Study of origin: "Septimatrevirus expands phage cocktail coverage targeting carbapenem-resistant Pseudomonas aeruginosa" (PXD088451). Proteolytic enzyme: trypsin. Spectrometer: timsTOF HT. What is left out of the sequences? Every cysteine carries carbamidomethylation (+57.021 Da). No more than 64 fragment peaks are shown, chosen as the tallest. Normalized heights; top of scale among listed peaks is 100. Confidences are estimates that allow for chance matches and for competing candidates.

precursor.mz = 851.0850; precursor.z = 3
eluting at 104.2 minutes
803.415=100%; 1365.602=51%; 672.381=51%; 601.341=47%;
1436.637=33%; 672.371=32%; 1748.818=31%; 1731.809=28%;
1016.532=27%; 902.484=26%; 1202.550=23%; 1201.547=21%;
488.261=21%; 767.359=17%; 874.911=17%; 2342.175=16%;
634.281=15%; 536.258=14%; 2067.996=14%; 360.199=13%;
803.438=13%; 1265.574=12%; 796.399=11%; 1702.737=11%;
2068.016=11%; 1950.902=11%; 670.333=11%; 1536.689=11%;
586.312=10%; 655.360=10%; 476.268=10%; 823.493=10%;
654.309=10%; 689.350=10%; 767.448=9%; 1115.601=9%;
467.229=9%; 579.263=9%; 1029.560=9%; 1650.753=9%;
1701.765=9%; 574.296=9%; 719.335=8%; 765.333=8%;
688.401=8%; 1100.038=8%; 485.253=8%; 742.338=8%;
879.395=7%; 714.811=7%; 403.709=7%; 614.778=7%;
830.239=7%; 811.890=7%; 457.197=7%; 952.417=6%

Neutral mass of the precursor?
2550.233 Da, from (m/z − 1.00728) × 3.

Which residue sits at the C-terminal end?
That is arginine (R).

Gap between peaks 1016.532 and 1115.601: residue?
The match is valine (V): gap 99.069, residue mass 99.068.

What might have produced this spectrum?
  GLNAGAWTNWMYAVNVMALQQGR - secure, 99%

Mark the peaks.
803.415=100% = y7; 1365.602=51% = b12; 672.381=51% = y6; 601.341=47% = y5;
1436.637=33% = b13; 672.371=32% = ?; 1748.818=31% = b16; 1731.809=28% = b16-NH3;
1016.532=27% = y9; 902.484=26% = y8; 1202.550=23% = b11; 1201.547=21% = ?;
488.261=21% = y4; 767.359=17% = ?; 874.911=17% = ?; 2342.175=16% = ?;
634.281=15% = ?; 536.258=14% = ?; 2067.996=14% = y17; 360.199=13% = y3;
803.438=13% = ?; 1265.574=12% = ?; 796.399=11% = ?; 1702.737=11% = ?;
2068.016=11% = ?; 1950.902=11% = b18; 670.333=11% = b7; 1536.689=11% = ?;
586.312=10% = ?; 655.360=10% = y6-NH3; 476.268=10% = ?; 823.493=10% = ?;
654.309=10% = ?; 689.350=10% = ?; 767.448=9% = ?; 1115.601=9% = y10;
467.229=9% = b6-NH3; 579.263=9% = ?; 1029.560=9% = ?; 1650.753=9% = ?;
1701.765=9% = ?; 574.296=9% = ?; 719.335=8% = ?; 765.333=8% = ?;
688.401=8% = ?; 1100.038=8% = ?; 485.253=8% = ?; 742.338=8% = ?;
879.395=7% = ?; 714.811=7% = ?; 403.709=7% = ?; 614.778=7% = ?;
830.239=7% = ?; 811.890=7% = ?; 457.197=7% = ?; 952.417=6% = ?

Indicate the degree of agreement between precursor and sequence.
Compared with the calculated m/z (851.0826), the error amounts to +2.8 ppm.